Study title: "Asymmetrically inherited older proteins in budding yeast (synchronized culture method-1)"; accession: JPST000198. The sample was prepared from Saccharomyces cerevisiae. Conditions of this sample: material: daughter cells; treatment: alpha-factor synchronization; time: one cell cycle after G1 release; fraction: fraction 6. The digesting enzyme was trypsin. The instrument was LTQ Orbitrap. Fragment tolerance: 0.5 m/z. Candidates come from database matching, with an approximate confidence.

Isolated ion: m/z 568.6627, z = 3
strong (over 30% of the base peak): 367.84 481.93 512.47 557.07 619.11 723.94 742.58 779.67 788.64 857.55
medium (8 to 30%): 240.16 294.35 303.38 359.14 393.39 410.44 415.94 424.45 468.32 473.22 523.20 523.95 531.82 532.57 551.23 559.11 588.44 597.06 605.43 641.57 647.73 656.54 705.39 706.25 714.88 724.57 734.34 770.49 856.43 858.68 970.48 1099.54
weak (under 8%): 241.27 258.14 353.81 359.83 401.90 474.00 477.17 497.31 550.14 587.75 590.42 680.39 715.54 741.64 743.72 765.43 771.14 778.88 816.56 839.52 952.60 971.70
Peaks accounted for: -
Candidate peptides: no confident match